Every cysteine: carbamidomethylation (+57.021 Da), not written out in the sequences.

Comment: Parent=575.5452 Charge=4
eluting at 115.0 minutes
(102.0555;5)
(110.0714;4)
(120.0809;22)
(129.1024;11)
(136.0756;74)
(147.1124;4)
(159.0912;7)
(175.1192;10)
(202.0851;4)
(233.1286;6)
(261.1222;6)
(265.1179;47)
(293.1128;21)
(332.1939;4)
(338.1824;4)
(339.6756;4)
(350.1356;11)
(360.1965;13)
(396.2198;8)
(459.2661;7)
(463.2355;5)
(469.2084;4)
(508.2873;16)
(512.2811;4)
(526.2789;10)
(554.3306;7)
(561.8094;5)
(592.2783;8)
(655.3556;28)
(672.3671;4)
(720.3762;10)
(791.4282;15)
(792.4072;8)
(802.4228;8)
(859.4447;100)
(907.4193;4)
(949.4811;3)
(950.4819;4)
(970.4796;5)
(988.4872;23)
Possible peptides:
* RWPHTIPYVLEDSLEMNAK: 99%
PTMs: none
Elemental formula: C104H159N27O30S
Calculated mass: 2298.1467 Da
Precursor mass error: +2.2 ppm
Matched intensity: 31%
Species: Mus musculus
Neutral mass: 2298.152 Da
Annotation:
y1	147.1124
y3	332.1939
y4	463.2355
y5	592.2783
y8	907.4193
b5 2+	339.6756
b6	791.4282
b6 2+	396.2198
b8 2+	526.2789
y1-H2O	129.1024
y17-NH3 2+	970.4796
imm(E)	102.0555
imm(H)	110.0714
imm(Y)	136.0756
imm(W)	159.0912
Likely interfering peptide: YEGFFGLYR/2 at m/z 576.28, with y1 175.1192, b2 293.1128, y2 338.1824, b3 350.1356, y4 508.2873, y5 655.3556, y6 802.4228, y7 859.4447, y8 988.4872

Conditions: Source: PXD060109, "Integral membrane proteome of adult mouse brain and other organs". Sample source (organism): Mus musculus. Experimental condition: genotype: wild type; material: kidney; extract: integral membrane fraction (carbonate-extracted); time: adult. The proteins had been digested by trypsin.